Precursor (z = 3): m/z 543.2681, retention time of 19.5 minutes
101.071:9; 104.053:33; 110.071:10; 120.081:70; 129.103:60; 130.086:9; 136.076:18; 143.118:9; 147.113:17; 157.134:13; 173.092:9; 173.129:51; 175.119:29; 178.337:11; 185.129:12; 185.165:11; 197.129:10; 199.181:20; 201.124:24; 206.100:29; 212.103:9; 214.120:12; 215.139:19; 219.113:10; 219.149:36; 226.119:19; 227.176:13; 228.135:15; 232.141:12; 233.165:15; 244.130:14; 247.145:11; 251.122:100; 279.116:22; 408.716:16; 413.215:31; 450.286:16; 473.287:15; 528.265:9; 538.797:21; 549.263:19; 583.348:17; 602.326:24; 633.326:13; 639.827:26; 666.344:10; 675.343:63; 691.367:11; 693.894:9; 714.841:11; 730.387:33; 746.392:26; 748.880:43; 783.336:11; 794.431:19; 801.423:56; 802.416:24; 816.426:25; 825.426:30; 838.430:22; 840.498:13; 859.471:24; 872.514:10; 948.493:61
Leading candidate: MFASDKFAQEQLGR, probability 99%
Mods: none
Chemical formula: C71H110N20O22S
Calculated monoisotopic mass: 1626.7824 Da
Precursor error: +0.0 ppm
Matched intensity: 44%
Bond coverage: 11 of 13
Taxon: Vibrio cholerae
Precursor neutral mass: 1626.782 Da
Order taken from the database: S4-D5, Q11-L12
Assigned peaks: immonium Q 101.071, immonium M 104.053, immonium F 120.081, y1+ 175.119, internal FA 219.113, y2+ 232.141, internal DK 244.130, a2+ 251.122, b2+ 279.116, y4+ 473.287, y9++ 538.797, y5+ 602.326, y11++ 639.827, y12-H2O++ 666.344, y12++ 675.343, y6+ 730.387, y13++ 748.880, y7+ 801.423, y8+ 948.493

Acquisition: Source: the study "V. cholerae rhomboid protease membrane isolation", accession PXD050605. Species: Vibrio cholerae O1 biovar El Tor str. N16961. The sample: strain: N16961; material: membrane fraction; fraction: gel band 10. The protease here was trypsin. MS/MS acquired on Orbitrap Fusion Lumos.